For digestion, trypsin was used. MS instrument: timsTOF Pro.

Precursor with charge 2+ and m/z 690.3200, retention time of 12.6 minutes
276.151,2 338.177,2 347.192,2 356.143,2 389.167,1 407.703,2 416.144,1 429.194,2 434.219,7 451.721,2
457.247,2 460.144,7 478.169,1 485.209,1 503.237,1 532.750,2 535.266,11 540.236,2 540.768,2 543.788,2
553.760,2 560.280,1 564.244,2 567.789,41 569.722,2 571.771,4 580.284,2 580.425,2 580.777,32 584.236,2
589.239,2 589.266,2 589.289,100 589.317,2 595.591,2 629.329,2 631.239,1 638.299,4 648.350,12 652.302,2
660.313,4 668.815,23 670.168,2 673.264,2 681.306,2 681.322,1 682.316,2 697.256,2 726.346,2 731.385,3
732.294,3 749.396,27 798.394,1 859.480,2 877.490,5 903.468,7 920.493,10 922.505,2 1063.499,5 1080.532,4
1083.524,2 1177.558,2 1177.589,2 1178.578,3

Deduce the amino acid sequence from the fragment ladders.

The precursor has m/z 690.3200 and charge 2+, which gives a neutral mass of 1378.625 Da.

y series (read from the C-terminus; start 19.018, water plus a proton):
y2 276.151: +257.133 = possibly A + W, or E + K, or R + T (order not shown)
y3 347.192: +71.041 = A
y4 434.219: +87.027 = S
y5 535.266: +101.047 = T
y6 648.350: +113.084 = L/I
y7 749.396: +101.046 = T
y8 920.493: +171.097 = K(+43.01)
y9 1080.532: +160.039 = C(+57.02)
y10 1177.589: +97.057 = P
Last y -> MH+ (whole peptide): 202.04 = possibly D + S (order not shown)

Here is the b series, read from the N-terminus and starting from a proton (1.007):
b 460.144: +459.137 = residues not identified by this step
b 631.239: +171.095 = K(+43.01)
b 732.294: +101.055 = T

What the steps support is <gap 202.04>PC(cam)K(carb)TLTSA<gap 257.133>; they leave the rest open. L = Leu or Ile.

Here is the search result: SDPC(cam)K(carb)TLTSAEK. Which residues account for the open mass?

202.04: SD, 202.059 by calculation
257.133: EK, 257.138 by calculation
The whole peptide comes to 1378.640 Da, against 1378.625 measured.

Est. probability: 0.90
Annotation: 276.151: y2; 347.192: y3; 434.219: y4; 460.144: b4; 535.266: y5; 540.768: y9^2; 580.284: y10-H2O^2; 580.777: y10-NH3^2; 589.289: y10^2; 631.239: b5; 638.299: y11-NH3^2; 648.350: y6; 681.322: parent-H2O^2; 731.385: y7-H2O; 732.294: b6; 749.396: y7; 903.468: y8-NH3; 920.493: y8; 1063.499: y9-NH3; 1080.532: y9; 1177.589: y10